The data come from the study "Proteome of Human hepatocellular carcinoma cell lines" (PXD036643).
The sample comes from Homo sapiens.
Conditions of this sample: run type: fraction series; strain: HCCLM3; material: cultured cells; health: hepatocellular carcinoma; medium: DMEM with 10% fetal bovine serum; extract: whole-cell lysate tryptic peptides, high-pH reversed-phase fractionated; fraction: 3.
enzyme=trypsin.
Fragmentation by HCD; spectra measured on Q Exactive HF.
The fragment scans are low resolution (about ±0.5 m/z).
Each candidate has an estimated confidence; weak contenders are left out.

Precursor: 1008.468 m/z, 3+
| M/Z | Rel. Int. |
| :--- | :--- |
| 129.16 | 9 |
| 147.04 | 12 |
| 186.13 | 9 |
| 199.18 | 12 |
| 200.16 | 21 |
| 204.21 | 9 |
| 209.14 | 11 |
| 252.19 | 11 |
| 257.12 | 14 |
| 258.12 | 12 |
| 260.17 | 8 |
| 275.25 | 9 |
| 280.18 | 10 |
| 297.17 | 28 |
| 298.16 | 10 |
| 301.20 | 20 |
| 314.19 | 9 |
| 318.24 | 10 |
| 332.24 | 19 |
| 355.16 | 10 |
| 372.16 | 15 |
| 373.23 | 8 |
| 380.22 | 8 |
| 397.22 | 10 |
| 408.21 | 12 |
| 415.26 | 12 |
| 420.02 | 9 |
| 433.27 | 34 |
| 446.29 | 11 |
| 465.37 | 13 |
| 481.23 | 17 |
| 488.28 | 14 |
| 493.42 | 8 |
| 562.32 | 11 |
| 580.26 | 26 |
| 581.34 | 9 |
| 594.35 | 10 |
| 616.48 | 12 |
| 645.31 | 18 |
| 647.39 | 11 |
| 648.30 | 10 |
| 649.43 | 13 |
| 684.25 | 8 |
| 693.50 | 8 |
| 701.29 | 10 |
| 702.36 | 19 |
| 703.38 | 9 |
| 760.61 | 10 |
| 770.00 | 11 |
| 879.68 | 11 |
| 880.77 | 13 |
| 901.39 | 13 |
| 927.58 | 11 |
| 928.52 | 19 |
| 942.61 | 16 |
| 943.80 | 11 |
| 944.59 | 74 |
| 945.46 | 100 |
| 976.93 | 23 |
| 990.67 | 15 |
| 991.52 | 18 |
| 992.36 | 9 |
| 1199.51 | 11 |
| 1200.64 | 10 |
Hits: {"EPAQGDLGC[Carbamidomethyl]GSPPHRPPAPSSPEGPDTGQK": 0.90}
Chemical formula: C126H195N39O46S; Intensity explained: 27%; Bond coverage: 8 of 29; Protein: Isoform 2 of Oxidation resistance protein 1 (OXR1, Q8N573-2); Measured neutral mass: 3022.382 Da
Matched peaks: y1-H2O = 129.16; y1 = 147.04; a2 = 199.18; b2-H2O = 209.14; y2 = 275.25; b3-H2O = 280.18; y3-H2O = 314.19; y3 = 332.24; b4-H2O = 408.21; y4-H2O = 415.26; y4 = 433.27; b6-H2O = 580.26; b6-H2O 13C = 581.34; y6 = 645.31; y7 = 702.36; y7 13C = 703.38; y17²⁺ = 879.68; y12 = 1199.51; y12 13C = 1200.64